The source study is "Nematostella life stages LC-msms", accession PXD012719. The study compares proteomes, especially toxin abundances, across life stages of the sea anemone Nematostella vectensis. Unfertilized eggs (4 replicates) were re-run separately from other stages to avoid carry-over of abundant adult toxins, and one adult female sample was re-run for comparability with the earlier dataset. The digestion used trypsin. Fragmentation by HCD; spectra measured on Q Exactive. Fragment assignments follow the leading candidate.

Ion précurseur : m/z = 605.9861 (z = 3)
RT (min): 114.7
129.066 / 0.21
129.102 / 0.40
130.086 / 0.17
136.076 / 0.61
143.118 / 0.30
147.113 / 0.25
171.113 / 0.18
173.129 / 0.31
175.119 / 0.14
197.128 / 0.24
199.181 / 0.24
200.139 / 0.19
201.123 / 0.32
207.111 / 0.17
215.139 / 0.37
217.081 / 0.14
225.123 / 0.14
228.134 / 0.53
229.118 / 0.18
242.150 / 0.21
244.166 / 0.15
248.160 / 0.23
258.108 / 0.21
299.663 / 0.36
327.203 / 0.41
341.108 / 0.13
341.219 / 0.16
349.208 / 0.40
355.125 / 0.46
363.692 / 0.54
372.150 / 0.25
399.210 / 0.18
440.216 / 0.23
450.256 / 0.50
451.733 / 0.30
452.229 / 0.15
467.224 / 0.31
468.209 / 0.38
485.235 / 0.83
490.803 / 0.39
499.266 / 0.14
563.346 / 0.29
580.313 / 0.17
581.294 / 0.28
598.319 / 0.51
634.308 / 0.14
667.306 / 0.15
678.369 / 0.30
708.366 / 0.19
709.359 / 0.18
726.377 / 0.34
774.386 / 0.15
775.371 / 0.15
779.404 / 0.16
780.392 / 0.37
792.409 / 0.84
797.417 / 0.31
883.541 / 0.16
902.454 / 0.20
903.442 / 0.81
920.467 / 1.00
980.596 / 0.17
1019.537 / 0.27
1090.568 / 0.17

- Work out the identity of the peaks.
  147.113 is y1+ +K, 248.160 is y2+ +T, 349.208 is y3+ +T, 450.256 is y4+ +T, 678.369 is y6+ +DL, 792.409 is y7+ +N, 920.467 is y8+ +Q, 1019.537 is y9+ +V, 1090.568 is y10+ +A, 258.108 is b2+ +QE, 372.150 is b3+ +N, 485.235 is b4+ +L, 598.319 is b5+ +L, 726.377 is b6+ +Q, 797.417 is b7+ +A, 129.102 is y1-H2O+, 130.086 is y1-NH3+, 902.454 is y8-H2O+, 903.442 is y8-NH3+, 451.733 is y8-H2O++, 452.229 is y8-NH3++, 355.125 is b3-NH3+, 467.224 is b4-H2O+, 468.209 is b4-NH3+, 580.313 is b5-H2O+, 581.294 is b5-NH3+, 708.366 is b6-H2O+, 779.404 is b7-H2O+, 780.392 is b7-NH3+, 143.118 is int(AV-CO), 171.113 is int(AV), 197.128 is int(LT-H2O), 200.139 is int(NL-CO), 201.123 is int(DL-CO), 215.139 is int(LT), 228.134 is int(NL), 229.118 is int(DL), 242.150 is int(LQ), 341.219 is int(NLL)

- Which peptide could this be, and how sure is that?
  QENLLQAVQNDLTTTK (almost certain)

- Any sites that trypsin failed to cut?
  No missed cleavages.

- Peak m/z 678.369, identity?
  The m/z 678.369 peak is y6+, meaning the last 6 residues (DLTTTK), charge 1+.